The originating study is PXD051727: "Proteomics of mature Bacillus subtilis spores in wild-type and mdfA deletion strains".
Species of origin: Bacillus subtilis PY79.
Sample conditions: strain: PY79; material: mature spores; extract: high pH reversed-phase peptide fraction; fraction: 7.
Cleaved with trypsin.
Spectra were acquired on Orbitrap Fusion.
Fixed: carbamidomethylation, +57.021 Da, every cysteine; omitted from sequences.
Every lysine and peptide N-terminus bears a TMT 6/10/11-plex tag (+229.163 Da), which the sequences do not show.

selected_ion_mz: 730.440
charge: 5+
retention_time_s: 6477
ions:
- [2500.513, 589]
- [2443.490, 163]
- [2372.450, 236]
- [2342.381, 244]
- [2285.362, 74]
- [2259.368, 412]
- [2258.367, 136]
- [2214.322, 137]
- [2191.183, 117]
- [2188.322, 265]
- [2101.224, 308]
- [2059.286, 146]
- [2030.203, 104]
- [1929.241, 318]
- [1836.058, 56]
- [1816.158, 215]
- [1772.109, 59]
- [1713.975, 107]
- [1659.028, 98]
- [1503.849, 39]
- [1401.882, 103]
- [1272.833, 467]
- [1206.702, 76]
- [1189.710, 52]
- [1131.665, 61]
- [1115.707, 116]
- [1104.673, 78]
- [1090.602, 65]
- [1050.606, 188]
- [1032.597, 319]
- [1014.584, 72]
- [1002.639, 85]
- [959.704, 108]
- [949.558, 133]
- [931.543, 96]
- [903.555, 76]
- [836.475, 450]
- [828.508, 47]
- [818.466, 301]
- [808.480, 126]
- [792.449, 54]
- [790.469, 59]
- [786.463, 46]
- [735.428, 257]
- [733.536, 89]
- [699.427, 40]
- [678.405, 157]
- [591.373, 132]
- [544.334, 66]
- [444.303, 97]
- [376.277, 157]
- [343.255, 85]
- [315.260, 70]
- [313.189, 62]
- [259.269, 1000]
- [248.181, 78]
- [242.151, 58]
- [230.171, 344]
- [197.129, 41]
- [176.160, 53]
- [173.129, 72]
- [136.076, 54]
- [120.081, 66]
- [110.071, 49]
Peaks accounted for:
mz,ion
120.081,F immonium
230.171,whole tag
242.151,internal GAL
313.189,internal GALA
315.260,a1
343.255,b1
376.277,y1
444.303,b2
544.334,internal GKE
591.373,b3
678.405,b4
733.536,y2
735.428,b5
808.480,a6
818.466,b6-H2O
836.475,b6
931.543,b7-H2O
949.558,b7
959.704,y4
1032.597,b8-H2O
1050.606,b8
1131.665,b9-H2O
1206.702,b10
1272.833,y7
1401.882,y8
1816.158,y10
1929.241,y11
2258.367,y14
Proposed sequence: ITFSGTLTVGALAEELGKEPSELIKK [50%]; alternatively ITFSGTLTVGALAEELGKEPSEIIKK [50%]
These differ only by I and L, which have the same mass.
Neutral mass: 3647.164 Da